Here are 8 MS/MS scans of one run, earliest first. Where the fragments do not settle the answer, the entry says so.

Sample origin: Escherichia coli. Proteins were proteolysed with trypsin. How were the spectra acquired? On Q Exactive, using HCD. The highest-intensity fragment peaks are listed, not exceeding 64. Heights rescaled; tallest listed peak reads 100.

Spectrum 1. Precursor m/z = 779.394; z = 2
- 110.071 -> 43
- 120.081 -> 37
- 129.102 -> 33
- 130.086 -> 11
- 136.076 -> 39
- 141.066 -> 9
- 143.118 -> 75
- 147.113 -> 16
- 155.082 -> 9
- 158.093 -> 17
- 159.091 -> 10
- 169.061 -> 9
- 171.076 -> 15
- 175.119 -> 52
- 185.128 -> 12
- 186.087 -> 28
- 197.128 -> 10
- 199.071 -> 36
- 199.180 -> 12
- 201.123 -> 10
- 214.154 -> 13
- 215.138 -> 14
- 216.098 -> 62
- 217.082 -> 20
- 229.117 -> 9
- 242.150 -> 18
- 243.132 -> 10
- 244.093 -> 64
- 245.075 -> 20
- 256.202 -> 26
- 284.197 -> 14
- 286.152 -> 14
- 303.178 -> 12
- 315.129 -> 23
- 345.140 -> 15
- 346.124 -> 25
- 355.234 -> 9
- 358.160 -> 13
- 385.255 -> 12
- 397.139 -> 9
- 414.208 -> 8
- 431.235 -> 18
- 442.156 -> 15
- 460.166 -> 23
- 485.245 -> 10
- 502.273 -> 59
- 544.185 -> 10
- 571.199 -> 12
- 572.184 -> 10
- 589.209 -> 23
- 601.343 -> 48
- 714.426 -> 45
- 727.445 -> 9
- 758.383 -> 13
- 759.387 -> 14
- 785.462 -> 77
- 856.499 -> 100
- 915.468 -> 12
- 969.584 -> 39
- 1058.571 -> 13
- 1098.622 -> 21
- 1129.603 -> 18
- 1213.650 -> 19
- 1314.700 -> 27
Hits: {"[Carbamidomethyl]-GETDELAALVAQQR": "weak, 60%", "GE[Carbamidomethyl]TDELAALVAQQR": "very weak, 10%"}
Fragment annotation under the best match: y8 = 856.499, y7 = 785.462, b2 = 244.093, a2 = 216.098, y4 = 502.273, y1 = 175.119, y5 = 601.343, y6 = 714.426, y9 = 969.584, internal TD-H2O = 199.071, y12 = 1314.700, internal ETD = 346.124, b5 = 589.209, b4 = 460.166, y10 = 1098.622, internal DE = 245.075, internal TD = 217.082, y11 = 1213.650, y3 = 431.235, y1-NH3 = 158.093, b3 = 345.140, b4-H2O = 442.156, internal ALV = 284.197, y2-NH3 = 286.152, internal EL-CO = 215.138, internal DEL = 358.160, b5-H2O = 571.199, y2 = 303.178, internal LA = 185.128, internal EL = 243.132, y4-NH3 = 485.245, internal AALV = 355.234, y3-NH3 = 414.208

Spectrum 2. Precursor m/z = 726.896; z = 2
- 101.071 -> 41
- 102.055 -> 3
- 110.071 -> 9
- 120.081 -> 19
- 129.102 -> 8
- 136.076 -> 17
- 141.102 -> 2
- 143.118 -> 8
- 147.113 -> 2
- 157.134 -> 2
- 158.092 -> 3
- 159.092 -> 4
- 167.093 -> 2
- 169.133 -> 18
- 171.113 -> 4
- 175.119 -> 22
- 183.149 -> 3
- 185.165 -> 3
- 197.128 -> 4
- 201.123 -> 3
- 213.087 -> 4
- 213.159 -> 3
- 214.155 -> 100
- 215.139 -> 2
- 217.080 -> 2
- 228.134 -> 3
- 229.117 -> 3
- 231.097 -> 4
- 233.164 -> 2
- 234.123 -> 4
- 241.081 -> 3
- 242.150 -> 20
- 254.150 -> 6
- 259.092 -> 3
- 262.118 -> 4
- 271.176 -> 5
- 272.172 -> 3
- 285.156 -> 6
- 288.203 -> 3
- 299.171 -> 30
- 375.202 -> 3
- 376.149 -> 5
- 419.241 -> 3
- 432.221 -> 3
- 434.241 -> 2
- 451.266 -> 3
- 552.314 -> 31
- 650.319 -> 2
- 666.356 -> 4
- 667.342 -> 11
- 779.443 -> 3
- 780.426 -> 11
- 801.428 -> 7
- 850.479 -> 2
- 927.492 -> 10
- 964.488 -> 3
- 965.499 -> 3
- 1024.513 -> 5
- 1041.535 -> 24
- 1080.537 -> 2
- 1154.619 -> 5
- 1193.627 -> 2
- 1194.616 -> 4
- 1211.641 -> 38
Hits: {"[Carbamidomethyl]-AIGINFIDTYIR": "moderate, 65%"}
Fragment annotation: a2 = 214.155, a1 = 101.071, y10 = 1211.641, y4 = 552.314, b3 = 299.171, y8 = 1041.535, y1 = 175.119, b2 = 242.150, imm. F = 120.081, imm. Y = 136.076, y5 = 667.342, y6 = 780.426, y7 = 927.492, internal IG-CO = 143.118, internal GIN = 285.156, y9 = 1154.619, y8-NH3 = 1024.513, a3 = 271.176, internal IG = 171.113, internal NF-CO = 234.123, y10-NH3 = 1194.616, internal NF = 262.118, internal GINF = 432.221, y1-NH3 = 158.092, y3 = 451.266, y2 = 288.203, internal ID = 229.117, internal INF = 375.202, internal ID-CO = 201.123, internal IN = 228.134, internal DT = 217.080, y10-H2O = 1193.627, y5-NH3 = 650.319, y3-NH3 = 434.241

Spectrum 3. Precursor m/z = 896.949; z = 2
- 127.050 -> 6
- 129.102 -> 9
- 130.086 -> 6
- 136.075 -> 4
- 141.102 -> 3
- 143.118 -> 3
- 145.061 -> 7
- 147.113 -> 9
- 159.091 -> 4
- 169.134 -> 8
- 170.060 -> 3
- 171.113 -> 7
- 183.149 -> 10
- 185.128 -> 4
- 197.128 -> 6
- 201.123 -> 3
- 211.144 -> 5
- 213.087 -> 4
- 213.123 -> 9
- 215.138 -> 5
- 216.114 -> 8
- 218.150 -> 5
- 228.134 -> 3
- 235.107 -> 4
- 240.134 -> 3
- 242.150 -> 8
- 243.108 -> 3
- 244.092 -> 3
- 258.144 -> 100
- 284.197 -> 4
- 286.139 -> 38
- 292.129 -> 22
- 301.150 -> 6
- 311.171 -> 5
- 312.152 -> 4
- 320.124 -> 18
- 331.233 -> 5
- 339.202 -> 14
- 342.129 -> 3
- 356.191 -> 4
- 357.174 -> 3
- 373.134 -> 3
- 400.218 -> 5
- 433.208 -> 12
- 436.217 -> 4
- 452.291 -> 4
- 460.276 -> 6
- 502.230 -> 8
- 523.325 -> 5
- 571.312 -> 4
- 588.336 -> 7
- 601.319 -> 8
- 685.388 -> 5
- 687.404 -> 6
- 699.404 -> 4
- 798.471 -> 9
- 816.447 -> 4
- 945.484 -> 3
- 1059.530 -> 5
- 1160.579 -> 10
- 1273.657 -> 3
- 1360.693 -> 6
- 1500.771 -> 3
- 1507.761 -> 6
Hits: {"[Carbamidomethyl]-DIFSLTNEEVQELAK": "moderate, 65%"}
Fragment annotation: a2 = 258.144, b2 = 286.139, b3 = 433.208, y10 = 1160.579, y1-H2O = 129.102, y1 = 147.113, b4-H2O = 502.230, y5 = 588.336, a1 = 145.061, y12 = 1360.693, y4 = 460.276, internal LT-H2O = 197.128, y1-NH3 = 130.086, y6 = 687.404, y13 = 1507.761, y2 = 218.150, y9 = 1059.530, y3 = 331.233, internal LT = 215.138, y7 = 816.447, internal FS = 235.107, y5-NH3 = 571.312, internal LA = 185.128, internal NE = 244.092, y11 = 1273.657, internal EVQ = 357.174, internal VQ = 228.134, internal NEE = 373.134, y8 = 945.484, y2-NH3 = 201.123

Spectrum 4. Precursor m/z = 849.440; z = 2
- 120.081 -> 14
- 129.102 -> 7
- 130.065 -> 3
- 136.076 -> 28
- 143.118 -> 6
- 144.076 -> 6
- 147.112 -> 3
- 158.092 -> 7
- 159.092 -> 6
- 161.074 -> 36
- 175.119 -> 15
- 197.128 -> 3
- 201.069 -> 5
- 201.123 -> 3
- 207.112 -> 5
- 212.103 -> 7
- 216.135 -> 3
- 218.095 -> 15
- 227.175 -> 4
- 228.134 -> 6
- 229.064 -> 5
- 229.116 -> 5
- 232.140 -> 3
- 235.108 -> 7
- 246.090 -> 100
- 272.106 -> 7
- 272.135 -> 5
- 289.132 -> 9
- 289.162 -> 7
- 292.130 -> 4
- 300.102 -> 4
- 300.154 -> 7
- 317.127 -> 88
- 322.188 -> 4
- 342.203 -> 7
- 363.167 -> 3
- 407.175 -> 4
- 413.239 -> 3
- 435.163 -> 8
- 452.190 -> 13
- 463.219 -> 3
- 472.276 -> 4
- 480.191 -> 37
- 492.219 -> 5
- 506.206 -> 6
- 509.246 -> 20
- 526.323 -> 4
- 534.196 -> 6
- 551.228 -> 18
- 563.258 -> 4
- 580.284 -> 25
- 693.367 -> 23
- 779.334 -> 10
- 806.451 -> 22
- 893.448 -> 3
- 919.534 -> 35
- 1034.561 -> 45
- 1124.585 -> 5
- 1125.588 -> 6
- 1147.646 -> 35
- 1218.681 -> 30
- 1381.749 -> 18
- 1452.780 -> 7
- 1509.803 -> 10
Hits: {"[Carbamidomethyl]-MGAYAIDLLLAGYGGR": "strong, 90%"}
Elemental formula: C76H120N20O22S
Fragment annotation: b2 = 246.090, b3 = 317.127, y10 = 1034.561, b4 = 480.191, a1 = 161.074, y11 = 1147.646, y9 = 919.534, y12 = 1218.681, imm. Y = 136.076, y6 = 580.284, y7 = 693.367, y8 = 806.451, y5 = 509.246, b5 = 551.228, y13 = 1381.749, a2 = 218.095, y1 = 175.119, b7 = 779.334, y15 = 1509.803, a3 = 289.132, y3 = 289.162, y14 = 1452.780, internal AY = 235.108, internal AID = 300.154, y1-NH3 = 158.092, internal IDL = 342.203, y3-NH3 = 272.135, internal AY-CO = 207.112, internal ID = 229.116, y5-NH3 = 492.219, internal LL = 227.175, y6-NH3 = 563.258, internal GAY = 292.130, internal AIDL = 413.239, internal GAYA = 363.167, internal ID-CO = 201.123, internal YAID = 463.219, y2 = 232.140

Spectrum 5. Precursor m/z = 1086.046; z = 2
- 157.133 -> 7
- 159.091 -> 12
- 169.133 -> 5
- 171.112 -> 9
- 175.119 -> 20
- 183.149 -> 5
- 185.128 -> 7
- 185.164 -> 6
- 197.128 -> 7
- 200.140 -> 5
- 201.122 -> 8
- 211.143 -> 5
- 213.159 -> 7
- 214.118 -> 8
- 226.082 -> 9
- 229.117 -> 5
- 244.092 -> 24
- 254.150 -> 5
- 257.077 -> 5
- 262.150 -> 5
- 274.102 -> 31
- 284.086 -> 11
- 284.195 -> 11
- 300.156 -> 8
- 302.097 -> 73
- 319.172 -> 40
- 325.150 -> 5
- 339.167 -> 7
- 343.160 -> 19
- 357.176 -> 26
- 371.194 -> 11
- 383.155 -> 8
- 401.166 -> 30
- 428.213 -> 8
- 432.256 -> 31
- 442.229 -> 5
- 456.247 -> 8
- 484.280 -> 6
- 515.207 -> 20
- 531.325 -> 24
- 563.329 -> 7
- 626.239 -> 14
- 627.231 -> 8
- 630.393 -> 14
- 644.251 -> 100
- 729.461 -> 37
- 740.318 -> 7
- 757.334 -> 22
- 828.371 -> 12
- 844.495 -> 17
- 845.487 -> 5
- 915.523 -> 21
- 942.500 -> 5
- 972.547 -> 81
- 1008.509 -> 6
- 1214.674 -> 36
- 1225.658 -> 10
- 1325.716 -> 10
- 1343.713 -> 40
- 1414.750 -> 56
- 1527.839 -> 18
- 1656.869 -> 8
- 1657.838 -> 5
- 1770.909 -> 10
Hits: {"[Carbamidomethyl]-DEVNELAEELGADVVVIGSR": "weak, 50%", "D[Carbamidomethyl]EVNELAEELGADVVVIGSR": "very weak, 10%", "DE[Carbamidomethyl]VNELAEELGADVVVIGSR": "very weak, 10%"}
Fragment annotation under the best match: b5 = 644.251, y10 = 972.547, b2 = 302.097, y14 = 1414.750, y3 = 319.172, y13 = 1343.713, y7 = 729.461, y12 = 1214.674, a2 = 274.102, y4 = 432.256, b3 = 401.166, internal NEL = 357.176, y5 = 531.325, internal NE = 244.092, b6 = 757.334, y9 = 915.523, y1 = 175.119, b4 = 515.207, internal EVN = 343.160, y15 = 1527.839, b5-H2O = 626.239, y6 = 630.393, b7 = 828.371, b2-H2O = 284.086, internal ELGA = 371.194, y17 = 1770.909, internal NE-H2O = 226.082, internal LG = 171.112, internal VN = 214.118, internal ELG = 300.156, y16 = 1656.869, internal EV-CO = 201.122, b3-H2O = 383.155, internal NELA = 428.213, internal VNEL = 456.247, internal NEL-H2O = 339.167, internal VI = 213.159, internal LA = 185.128, internal LA-CO = 157.133, internal VI-CO = 185.164, y2 = 262.150, internal EV = 229.117, internal EVN-H2O = 325.150

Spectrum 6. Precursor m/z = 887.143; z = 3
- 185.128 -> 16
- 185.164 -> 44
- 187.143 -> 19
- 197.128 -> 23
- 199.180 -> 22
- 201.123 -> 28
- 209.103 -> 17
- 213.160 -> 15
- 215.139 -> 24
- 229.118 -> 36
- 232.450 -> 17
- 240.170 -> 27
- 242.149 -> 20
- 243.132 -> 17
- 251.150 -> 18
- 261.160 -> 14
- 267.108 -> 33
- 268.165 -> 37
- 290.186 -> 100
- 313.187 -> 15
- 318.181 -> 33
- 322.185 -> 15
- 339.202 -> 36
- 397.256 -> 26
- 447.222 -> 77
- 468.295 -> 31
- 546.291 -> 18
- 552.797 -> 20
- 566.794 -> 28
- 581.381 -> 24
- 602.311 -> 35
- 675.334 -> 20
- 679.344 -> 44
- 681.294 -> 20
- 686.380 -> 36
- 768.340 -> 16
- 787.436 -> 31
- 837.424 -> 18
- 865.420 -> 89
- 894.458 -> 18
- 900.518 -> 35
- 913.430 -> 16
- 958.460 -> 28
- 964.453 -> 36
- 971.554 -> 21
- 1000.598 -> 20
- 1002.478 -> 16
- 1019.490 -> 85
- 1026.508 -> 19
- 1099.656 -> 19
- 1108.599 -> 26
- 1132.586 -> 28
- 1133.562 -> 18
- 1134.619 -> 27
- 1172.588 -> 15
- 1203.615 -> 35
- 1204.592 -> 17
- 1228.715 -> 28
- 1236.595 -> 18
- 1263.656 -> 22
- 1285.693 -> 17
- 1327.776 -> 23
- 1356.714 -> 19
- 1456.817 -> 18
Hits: {"HELALDWPGIAVALTLM[Oxidation]DDIAHLK selected as M+1": "strong, 90%"}
Elemental formula: C121H192N30O35S
Fragment annotation: b7 = 865.420, b9 = 1019.490, b6 = 679.344, internal PGI = 268.165, internal PGIA = 339.202, b11(2+) = 602.311, b11 = 1203.615, b2 = 267.108, y4 = 468.295, y8 = 958.460, b10 = 1132.586, b10(2+) = 566.794, y10-CH4SO = 1108.599, y3 = 397.256, y5 = 581.381, internal GIA = 242.149, y12 = 1356.714, a7 = 837.424, y11 = 1285.693, y10 = 1172.588, internal IAH = 322.185

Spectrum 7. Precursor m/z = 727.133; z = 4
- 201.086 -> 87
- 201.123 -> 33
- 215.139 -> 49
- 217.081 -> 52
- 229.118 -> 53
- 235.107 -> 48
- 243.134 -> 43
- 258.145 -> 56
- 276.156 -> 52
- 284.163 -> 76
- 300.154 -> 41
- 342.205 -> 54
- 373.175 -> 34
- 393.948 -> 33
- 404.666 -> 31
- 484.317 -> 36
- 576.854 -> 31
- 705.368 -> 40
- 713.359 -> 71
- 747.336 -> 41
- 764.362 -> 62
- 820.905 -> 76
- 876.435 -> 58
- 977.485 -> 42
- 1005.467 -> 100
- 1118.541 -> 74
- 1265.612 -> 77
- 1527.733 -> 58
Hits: {"AIGNPVSTIVAELLDFFLEYH[Carbamidomethyl]KDEK": "very weak, 30%", "AIGNPVSTIVAELLDFFLEYHK[Carbamidomethyl]DEK": "very weak, 10%"}
Fragment annotation under the best match: y7 = 1005.467, internal AE = 201.086, y9 = 1265.612, y12(2+) = 820.905, internal PVS = 284.163, y8 = 1118.541, y5 = 713.359, y11(2+) = 764.362, y2-H2O = 258.145, internal LLD = 342.205, internal LD = 229.118, y2 = 276.156, internal TI = 215.139, internal EL = 243.134, y15(2+) = 977.485, internal VAE = 300.154, y3-H2O = 373.175, internal LD-CO = 201.123

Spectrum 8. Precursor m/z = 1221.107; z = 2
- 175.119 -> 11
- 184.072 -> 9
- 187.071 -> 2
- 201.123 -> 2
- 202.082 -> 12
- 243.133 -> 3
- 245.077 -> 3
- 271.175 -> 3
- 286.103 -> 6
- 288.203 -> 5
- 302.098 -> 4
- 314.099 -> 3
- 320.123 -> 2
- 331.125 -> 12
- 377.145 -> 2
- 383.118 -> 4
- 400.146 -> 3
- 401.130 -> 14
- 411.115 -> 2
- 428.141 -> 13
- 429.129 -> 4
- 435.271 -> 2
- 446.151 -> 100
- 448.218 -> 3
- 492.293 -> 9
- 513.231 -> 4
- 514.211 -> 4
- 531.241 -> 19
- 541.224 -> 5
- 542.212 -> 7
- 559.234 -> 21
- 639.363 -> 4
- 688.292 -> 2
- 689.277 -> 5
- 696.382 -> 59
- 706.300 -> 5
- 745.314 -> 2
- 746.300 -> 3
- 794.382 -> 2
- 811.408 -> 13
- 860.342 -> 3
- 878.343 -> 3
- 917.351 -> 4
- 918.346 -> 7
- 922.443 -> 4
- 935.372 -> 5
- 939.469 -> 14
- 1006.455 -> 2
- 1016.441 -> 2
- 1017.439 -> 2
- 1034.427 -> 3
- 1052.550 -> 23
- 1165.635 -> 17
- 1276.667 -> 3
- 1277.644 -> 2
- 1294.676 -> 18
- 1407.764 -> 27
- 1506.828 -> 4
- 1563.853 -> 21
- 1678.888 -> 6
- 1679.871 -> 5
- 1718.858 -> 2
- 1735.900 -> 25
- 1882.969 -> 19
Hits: none found